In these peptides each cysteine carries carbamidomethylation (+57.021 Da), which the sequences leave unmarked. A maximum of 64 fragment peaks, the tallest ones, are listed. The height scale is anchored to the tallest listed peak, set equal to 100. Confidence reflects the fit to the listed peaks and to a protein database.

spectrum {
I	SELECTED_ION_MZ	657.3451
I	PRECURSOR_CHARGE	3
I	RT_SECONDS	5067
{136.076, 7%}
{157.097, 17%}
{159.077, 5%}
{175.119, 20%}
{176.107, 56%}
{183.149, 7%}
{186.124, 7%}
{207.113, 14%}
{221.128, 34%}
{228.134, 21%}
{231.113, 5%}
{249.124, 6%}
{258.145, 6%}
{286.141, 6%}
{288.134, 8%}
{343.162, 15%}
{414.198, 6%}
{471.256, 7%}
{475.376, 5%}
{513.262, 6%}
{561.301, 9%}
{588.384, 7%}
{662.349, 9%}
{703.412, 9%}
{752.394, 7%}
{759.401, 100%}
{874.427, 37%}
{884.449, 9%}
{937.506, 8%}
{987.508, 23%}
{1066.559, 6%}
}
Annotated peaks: 175.119 y(1) +R; 561.301 y(5); 662.349 y(6) +T; 759.401 y(7) +P; 874.427 y(8) +D; 987.508 y(9) +L; 228.134 b(2) +VQ; 343.162 b(3) +D; 414.198 b(4) +A; 513.262 b(5) +V; 884.449 b(9); 752.394 b(8)-H2O; 157.097 int. VG; 258.145 int. GSI; 286.141 int. DAV
Rank 1: VQDAVGSINVLDPTSELGR (confidence 0.99)
PTMs: none | Error: +0.9 ppm | Cleavages seen: 11 of 18 | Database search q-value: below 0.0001 | Neutral mass: 1969.013 Da

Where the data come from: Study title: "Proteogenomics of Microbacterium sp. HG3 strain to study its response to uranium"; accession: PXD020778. Source organism: Microbacterium sp. Sample details: strain: HG3. Proteolysis was carried out with trypsin. Spectra were acquired on Q Exactive HF.